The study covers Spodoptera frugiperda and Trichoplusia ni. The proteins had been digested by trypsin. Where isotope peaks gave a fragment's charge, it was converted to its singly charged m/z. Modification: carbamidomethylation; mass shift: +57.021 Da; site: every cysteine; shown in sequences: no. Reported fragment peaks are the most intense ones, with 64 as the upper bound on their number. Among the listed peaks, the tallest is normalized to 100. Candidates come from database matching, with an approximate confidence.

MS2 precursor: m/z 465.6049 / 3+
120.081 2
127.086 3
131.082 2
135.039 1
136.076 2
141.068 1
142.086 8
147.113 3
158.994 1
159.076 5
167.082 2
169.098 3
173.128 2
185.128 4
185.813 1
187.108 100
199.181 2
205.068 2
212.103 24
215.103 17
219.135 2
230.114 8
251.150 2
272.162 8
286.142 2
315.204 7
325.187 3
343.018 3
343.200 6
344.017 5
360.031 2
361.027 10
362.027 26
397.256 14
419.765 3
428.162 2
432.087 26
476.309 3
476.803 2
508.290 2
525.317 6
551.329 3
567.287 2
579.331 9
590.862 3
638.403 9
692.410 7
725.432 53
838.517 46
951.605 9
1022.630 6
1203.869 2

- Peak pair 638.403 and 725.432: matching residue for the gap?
  The peaks are 87.029 apart, matching serine (S) with residue mass 87.032.

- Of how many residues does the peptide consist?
  Residues: 13.

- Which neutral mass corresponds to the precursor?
  1393.793 Da, where the mass equals 3 times (m/z − 1.00728).

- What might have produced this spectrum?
  DVASALLSLQHIK
Chance of being right: 0.99
Other contenders: none found

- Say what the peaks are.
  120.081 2 none
127.086 3 none
131.082 2 int. AS-28
135.039 1 none
136.076 2 none
141.068 1 int. AS-18
142.086 8 none
147.113 3 y1
158.994 1 none
159.076 5 int. AS
167.082 2 none
169.098 3 none
173.128 2 none
185.128 4 int. AL
185.813 1 none
187.108 100 a2
199.181 2 none
205.068 2 none
212.103 24 int. ASA-18
215.103 17 b2
219.135 2 none
230.114 8 int. ASA
251.150 2 int. HI
272.162 8 int. SAL
286.142 2 b3
315.204 7 none
325.187 3 none
343.018 3 none
343.200 6 int. ASAL
344.017 5 none
360.031 2 none
361.027 10 none
362.027 26 none
397.256 14 y3
419.765 3 y7^2
428.162 2 none
432.087 26 none
476.309 3 y8^2
476.803 2 none
508.290 2 y4-17
525.317 6 y4
551.329 3 none
567.287 2 none
579.331 9 none
590.862 3 y11^2
638.403 9 y5
692.410 7 none
725.432 53 y6
838.517 46 y7
951.605 9 y8
1022.630 6 y9
1203.869 2 none

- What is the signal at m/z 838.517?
  Ion: y7. m/z: 838.517. Corresponds to the last 7 residues (LSLQHIK), charge 1+.

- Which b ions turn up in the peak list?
  b2 and b3.

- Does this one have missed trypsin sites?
  None present.

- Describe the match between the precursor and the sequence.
  The calculated m/z is 465.6049, so the error is 0.0 ppm.